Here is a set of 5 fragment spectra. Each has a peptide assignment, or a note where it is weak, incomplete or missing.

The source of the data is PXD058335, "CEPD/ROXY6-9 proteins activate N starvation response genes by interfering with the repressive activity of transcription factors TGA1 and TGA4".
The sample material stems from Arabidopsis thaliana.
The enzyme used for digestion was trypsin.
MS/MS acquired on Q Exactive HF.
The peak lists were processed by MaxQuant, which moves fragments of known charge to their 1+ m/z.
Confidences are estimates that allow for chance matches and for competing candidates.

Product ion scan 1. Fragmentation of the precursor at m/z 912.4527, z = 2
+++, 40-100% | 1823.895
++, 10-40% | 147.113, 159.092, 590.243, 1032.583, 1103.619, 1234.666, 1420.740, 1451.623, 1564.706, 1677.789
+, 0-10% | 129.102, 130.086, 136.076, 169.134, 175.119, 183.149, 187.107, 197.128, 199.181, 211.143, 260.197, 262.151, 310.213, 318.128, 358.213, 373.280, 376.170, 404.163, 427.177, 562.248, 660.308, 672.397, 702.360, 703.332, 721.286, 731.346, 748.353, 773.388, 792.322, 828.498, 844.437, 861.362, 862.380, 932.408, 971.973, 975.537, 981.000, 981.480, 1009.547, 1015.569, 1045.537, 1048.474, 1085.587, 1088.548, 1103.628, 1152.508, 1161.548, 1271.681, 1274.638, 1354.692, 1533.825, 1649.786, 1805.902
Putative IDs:
1. C(pyrocam)FIWMAGFRPSDLIK (prob. 0.75)
Observed mass: 1822.891 Da
Fragment annotation: [(129.10, "y1-H2O"), (130.09, "y1-NH3"), (147.11, "y1"), (159.09, "immonium W"), (260.20, "y2"), (318.13, "internal WM"), (373.28, "y3"), (376.17, "a3"), (404.16, "b3"), (562.25, "a4"), (590.24, "b4"), (672.40, "y6"), (702.36, "y12-NH3++"), (721.29, "b5"), (792.32, "b6"), (828.50, "y7"), (1032.58, "y9"), (1103.62, "y10"), (1152.51, "b9"), (1234.67, "y11"), (1420.74, "y12"), (1451.62, "b12"), (1533.83, "y13"), (1564.71, "b13"), (1649.79, "a14"), (1677.79, "b14"), (1823.90, "p")]

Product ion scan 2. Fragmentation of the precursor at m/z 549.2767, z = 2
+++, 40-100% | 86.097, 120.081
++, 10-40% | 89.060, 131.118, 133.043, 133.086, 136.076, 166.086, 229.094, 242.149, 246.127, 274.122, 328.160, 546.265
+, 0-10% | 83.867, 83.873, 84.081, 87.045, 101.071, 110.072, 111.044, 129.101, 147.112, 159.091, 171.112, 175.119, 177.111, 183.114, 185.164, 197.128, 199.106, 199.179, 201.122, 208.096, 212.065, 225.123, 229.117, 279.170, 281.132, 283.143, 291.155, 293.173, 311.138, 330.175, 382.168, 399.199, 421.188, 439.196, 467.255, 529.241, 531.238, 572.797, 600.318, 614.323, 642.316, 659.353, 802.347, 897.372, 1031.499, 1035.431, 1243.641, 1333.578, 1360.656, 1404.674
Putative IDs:
1. NNVAFLC(cam)LF (prob. 0.99)
Calculated mass: 1096.5376 Da | Share of listed intensity explained: 60% | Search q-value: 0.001 | Observed mass: 1096.539 Da
Fragment annotation: [(86.10, "immonium L/I"), (120.08, "immonium F"), (133.04, "immonium C(cam)"), (166.09, "y1"), (171.11, "internal VA"), (212.07, "b2-NH3"), (229.09, "b2"), (246.13, "internal LC(cam)-CO"), (274.12, "internal LC(cam)"), (279.17, "y2"), (311.14, "b3-NH3"), (328.16, "b3"), (382.17, "b4-NH3"), (399.20, "b4"), (421.19, "y3-H2O"), (439.20, "y3"), (529.24, "b5-NH3"), (546.27, "b5"), (642.32, "b6-NH3"), (659.35, "b6"), (802.35, "b7-NH3")]

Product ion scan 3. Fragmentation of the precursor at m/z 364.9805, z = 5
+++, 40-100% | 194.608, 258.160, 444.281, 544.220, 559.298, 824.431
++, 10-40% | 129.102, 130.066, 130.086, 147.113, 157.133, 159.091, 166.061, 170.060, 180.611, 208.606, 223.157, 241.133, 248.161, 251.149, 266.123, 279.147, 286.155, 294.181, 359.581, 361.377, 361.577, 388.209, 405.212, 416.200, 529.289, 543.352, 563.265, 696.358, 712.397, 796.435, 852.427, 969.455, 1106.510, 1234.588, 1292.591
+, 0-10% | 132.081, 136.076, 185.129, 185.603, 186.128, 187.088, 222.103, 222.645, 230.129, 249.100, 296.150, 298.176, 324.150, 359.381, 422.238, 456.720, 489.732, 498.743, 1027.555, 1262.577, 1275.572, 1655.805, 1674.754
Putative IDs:
1. (fo)-HIHIWHGSEHHQFK (prob. 0.85)
Calculated mass: 1819.8655 Da | Share of listed intensity explained: 50% | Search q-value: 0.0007 | Observed mass: 1819.866 Da
Fragment annotation: [(129.10, "y1-H2O"), (130.09, "y1-NH3"), (147.11, "y1"), (159.09, "immonium W"), (166.06, "b1"), (208.61, "b3++"), (251.15, "a2"), (279.15, "b2"), (294.18, "y2"), (361.38, "p-H2O^5"), (361.58, "p-NH3^5"), (388.21, "a3"), (405.21, "y3-NH3"), (416.20, "b3"), (422.24, "y3"), (456.72, "y7++"), (489.73, "b8-H2O++"), (498.74, "b8++"), (529.29, "b4"), (559.30, "y4"), (563.27, "b9++"), (696.36, "y5"), (824.43, "a6"), (852.43, "b6"), (969.46, "y8"), (1106.51, "y9"), (1234.59, "a10"), (1262.58, "b10"), (1275.57, "y10-NH3"), (1292.59, "y10"), (1655.81, "y13"), (1674.75, "b13")]

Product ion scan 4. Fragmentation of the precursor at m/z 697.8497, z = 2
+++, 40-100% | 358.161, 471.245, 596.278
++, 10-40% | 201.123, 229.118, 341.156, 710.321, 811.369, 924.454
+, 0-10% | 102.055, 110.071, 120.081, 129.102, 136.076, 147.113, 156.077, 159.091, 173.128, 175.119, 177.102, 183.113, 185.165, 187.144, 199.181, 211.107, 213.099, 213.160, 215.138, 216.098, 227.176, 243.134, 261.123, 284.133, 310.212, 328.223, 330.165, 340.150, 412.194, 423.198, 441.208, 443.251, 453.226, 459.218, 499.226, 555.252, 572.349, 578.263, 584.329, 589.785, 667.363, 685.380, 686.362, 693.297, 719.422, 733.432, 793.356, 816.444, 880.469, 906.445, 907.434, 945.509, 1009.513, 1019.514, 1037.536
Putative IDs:
1. (fo)-SLELLTNPSAGAGH (prob. 0.85)
Calculated mass: 1393.6838 Da | Share of listed intensity explained: 85% | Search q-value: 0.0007 | Observed mass: 1393.685 Da
Fragment annotation: [(102.06, "immonium E"), (110.07, "immonium H"), (156.08, "y1"), (187.14, "internal LT-CO"), (199.18, "internal LL-CO"), (201.12, "a2"), (211.11, "b2-H2O"), (213.10, "y2"), (215.14, "internal LT"), (216.10, "internal TN"), (227.18, "internal LL"), (229.12, "b2"), (243.13, "internal LE"), (284.13, "y3"), (310.21, "internal LLT-H2O"), (328.22, "internal LLT"), (330.17, "a3"), (340.15, "b3-H2O"), (341.16, "y4"), (358.16, "b3"), (412.19, "y5"), (441.21, "internal PSAGAG"), (443.25, "a4"), (471.25, "b4"), (499.23, "y6"), (578.26, "y7-H2O"), (584.33, "b5"), (596.28, "y7"), (667.36, "b6-H2O"), (685.38, "b6"), (693.30, "y8-NH3"), (710.32, "y8"), (793.36, "y9-H2O"), (811.37, "y9"), (906.45, "y10-H2O"), (907.43, "y10-NH3"), (924.45, "y10"), (1037.54, "y11")]

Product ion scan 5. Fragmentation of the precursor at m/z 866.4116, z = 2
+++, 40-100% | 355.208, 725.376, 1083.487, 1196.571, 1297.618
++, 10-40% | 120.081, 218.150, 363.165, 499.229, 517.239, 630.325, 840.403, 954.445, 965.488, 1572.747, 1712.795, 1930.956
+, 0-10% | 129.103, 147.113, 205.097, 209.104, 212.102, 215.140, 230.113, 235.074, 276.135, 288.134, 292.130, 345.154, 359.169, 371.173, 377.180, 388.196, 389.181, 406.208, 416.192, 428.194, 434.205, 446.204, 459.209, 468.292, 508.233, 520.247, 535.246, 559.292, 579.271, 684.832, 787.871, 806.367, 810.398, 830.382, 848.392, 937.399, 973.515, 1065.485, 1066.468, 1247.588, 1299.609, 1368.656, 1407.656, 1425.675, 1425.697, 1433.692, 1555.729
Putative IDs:
1. ASFGATIENDPC(cam)IHAK via the M+1 peak (prob. 0.99)
Calculated mass: 1729.8094 Da | Share of listed intensity explained: 78% | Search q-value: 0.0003 | Observed mass: 1730.809 Da (M+1 peak)
Fragment annotation: [(120.08, "immonium F"), (129.10, "y1-H2O"), (147.11, "y1"), (205.10, "internal FG"), (209.10, "internal HA"), (212.10, "internal GAT-H2O"), (215.14, "internal TI"), (218.15, "y2"), (230.11, "internal GAT"), (276.14, "internal FGA"), (288.13, "b3-H2O"), (292.13, "internal SFG"), (345.15, "b4-H2O"), (355.21, "y3"), (363.17, "b4"), (371.17, "internal PC(cam)I"), (377.18, "internal FGAT"), (406.21, "a5"), (416.19, "b5-H2O"), (434.21, "b5"), (468.29, "y4"), (508.23, "internal PC(cam)IH"), (517.24, "b6-H2O"), (535.25, "b6"), (579.27, "internal PC(cam)IHA"), (630.33, "b7-H2O"), (684.83, "y12++"), (725.38, "y6"), (840.40, "y7"), (954.45, "y8"), (1065.49, "y9-H2O"), (1066.47, "y9-NH3"), (1083.49, "y9"), (1196.57, "y10"), (1297.62, "y11"), (1368.66, "y12"), (1407.66, "y13-H2O"), (1425.68, "y13"), (1555.73, "y14-NH3"), (1572.75, "y14")]